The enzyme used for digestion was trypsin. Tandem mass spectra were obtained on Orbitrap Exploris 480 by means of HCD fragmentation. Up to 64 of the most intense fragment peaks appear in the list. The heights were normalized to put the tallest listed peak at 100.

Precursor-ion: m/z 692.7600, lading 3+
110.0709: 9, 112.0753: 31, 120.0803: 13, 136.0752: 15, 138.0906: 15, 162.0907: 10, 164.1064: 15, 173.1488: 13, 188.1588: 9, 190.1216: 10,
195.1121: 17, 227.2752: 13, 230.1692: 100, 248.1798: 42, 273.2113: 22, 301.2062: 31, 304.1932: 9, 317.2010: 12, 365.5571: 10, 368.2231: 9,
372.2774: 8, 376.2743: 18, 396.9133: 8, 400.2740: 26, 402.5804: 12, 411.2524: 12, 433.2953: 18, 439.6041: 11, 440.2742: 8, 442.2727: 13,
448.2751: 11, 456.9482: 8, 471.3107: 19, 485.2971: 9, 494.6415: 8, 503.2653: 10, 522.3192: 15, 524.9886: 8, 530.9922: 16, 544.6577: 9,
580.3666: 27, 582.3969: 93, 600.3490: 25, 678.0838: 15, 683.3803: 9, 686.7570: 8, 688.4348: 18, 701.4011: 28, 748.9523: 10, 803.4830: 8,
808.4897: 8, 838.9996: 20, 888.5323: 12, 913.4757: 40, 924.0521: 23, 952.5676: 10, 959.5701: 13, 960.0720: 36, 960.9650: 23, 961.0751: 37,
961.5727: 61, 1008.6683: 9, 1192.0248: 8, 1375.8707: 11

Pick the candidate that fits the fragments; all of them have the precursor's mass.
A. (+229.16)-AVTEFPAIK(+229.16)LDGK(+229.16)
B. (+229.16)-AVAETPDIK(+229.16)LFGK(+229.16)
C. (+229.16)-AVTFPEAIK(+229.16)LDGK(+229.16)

The answer is (+229.16)-AVAETPDIK(+229.16)LFGK(+229.16), option B. b and y ions that find a matching peak: 6 for A, 16 for B and 6 for C.

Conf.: 99%
Assigned peaks: 376.2743: y1, 433.2953: y2, 580.3666: y3, 582.3969: y6^2+, 1375.8707: y8, 688.4348: y8^2+, 803.4830: y10^2+, 838.9996: y11^2+, 888.5323: y12^2+, 301.2062: b1, 400.2740: b2, 471.3107: b3, 600.3490: b4, 701.4011: b5, 913.4757: b7, 748.9523: b10^2+, 273.2113: a1, 372.2774: a2, 686.7570: parent-H2O^3+, 120.0803: imm. F, 230.1692: cleaved tag